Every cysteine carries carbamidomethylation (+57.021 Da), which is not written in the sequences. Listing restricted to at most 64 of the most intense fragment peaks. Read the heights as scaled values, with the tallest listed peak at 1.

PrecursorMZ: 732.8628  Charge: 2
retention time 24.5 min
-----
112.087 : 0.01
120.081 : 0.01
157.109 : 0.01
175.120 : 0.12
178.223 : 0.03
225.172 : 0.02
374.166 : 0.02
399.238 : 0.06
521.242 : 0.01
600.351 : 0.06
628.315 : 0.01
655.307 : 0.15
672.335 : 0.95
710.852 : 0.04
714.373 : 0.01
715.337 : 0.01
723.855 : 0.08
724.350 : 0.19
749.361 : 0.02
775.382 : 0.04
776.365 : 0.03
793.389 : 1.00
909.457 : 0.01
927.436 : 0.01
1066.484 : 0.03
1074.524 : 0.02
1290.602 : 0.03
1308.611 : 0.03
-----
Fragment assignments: 175.120 [y1], 793.389 [y7], 1066.484 [y10], 1308.611 [y12], 399.238 [b3], 672.335 [b6], 1074.524 [b10], 1290.602 [b12], 157.109 [y1-H2O], 374.166 [y3-NH3], 521.242 [y4-NH3], 775.382 [y7-H2O], 776.365 [y7-NH3], 655.307 [b6-NH3], 723.855 [p-H2O^2+], 724.350 [p-NH3^2+], 112.087 [R-NH3 immonium], 120.081 [F immonium]
Leading candidate: RLEGTDPGTFSER
Conf.: secure, 99%
Also possible: nothing close
PTMs: none; Elemental formula: C61H97N19O23; Theoretical neutral mass: 1463.7005 Da; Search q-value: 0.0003; Precursor neutral mass: 1463.711 Da; Stretches of unproven order: L2-E3, G4-D6, P7-F10, S11-E12

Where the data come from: Sample conditions: run type: standard; material: synthetic tryptic peptide pool. The fragmentation method was HCD, and the measurements were made on Orbitrap Fusion ETD. Origin: chemical peptide synthesis.